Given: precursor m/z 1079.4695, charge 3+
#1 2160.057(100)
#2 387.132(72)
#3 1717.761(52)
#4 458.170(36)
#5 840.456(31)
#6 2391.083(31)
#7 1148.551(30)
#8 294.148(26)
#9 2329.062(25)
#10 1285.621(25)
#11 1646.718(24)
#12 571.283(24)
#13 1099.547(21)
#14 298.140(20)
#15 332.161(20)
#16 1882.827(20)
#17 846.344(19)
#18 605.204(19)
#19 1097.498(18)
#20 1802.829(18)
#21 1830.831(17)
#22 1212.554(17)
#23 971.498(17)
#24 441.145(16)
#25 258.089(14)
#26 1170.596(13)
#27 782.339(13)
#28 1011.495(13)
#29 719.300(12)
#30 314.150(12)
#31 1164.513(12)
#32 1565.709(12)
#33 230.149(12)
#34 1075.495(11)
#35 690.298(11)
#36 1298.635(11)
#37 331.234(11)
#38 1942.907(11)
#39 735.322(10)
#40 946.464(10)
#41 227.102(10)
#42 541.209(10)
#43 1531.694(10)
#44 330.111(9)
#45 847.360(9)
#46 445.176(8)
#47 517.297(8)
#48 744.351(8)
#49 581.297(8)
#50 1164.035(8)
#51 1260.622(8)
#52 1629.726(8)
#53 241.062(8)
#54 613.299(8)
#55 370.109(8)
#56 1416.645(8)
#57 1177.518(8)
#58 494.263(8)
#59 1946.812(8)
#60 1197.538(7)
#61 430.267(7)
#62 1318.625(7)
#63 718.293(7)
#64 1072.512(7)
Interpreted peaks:
mz,ion
230.149,y2-64
258.089,b2
294.148,y2
298.140,int. PEA
332.161,int. AM(ox)L
387.132,b3
430.267,y4-64
445.176,int. PEAM(ox)
458.170,b4
494.263,y4
517.297,y5-64
541.209,b5-64
581.297,y5
605.204,b5
690.298,a6
718.293,b6
744.351,y6
846.344,b7
946.464,y8
1011.495,y9-64
1075.495,y9
1148.551,y10-64
1177.518,b10
1212.554,y10
1416.645,y25-18^2
1629.726,y14
1882.827,y17-64
1946.812,y17
2391.083,y21
Ranking:
1) C(cam)PEAM(ox)LQPSFLGMEC(cam)SGIHETTYSSIM(ox)K | 0.99
Mods: carbamidomethylation on C1, oxidation on M5, carbamidomethylation on C15 and oxidation on M27
Chemical formula: C136H214N34O47S5
Calculated monoisotopic mass: 3235.4004 Da
Mass error: -4.2 ppm
Intensity explained: 44%
Bond coverage: 16 of 27
Species: Schistosoma mansoni
Precursor neutral mass: 3235.387 Da
Order taken from the database: C1-P2, P8-F10, G12-E14, C15-I18, S25-I26, M27-K28

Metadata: organism=Schistosoma mansoni. Recorded for this sample: material: male posterior third (back end); time: adult, 45 days after mouse infection; sex: male. The digest was prepared with trypsin.